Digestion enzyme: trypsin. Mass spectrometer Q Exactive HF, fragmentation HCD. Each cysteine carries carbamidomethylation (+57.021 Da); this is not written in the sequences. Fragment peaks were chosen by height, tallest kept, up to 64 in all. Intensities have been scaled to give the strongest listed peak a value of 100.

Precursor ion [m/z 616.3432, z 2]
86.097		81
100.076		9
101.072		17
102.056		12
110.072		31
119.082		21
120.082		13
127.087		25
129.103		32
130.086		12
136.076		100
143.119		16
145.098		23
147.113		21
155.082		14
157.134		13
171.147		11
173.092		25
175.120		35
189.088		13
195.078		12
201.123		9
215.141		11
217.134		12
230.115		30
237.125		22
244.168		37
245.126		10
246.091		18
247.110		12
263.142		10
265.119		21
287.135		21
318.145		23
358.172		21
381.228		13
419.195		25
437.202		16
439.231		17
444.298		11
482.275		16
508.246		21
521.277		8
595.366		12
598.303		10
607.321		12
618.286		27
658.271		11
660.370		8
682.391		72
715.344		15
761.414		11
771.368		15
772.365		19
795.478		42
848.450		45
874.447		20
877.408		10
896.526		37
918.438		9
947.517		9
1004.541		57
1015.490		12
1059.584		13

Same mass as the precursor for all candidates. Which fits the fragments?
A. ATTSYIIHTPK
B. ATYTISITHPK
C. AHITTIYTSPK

Answer: B, ATYTISITHPK.

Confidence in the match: 99%
Identified fragments: {"147.113": "y1+", "244.168": "y2+", "381.228": "y3+", "482.275": "y4+", "595.366": "y5+", "682.391": "y6+", "795.478": "y7+", "896.526": "y8+", "1059.584": "y9+", "173.092": "b2+", "437.202": "b4+", "129.103": "y1-H2O+", "130.086": "y1-NH3+", "155.082": "b2-H2O+", "318.145": "b3-H2O+", "419.195": "b4-H2O+", "145.098": "a2+", "201.123": "int. IS", "215.141": "int. TI", "237.125": "int. TY-CO", "247.110": "int. TY-H2O", "265.119": "int. TY", "439.231": "int. SITH", "86.097": "immonium L/I", "110.072": "immonium H", "136.076": "immonium Y"}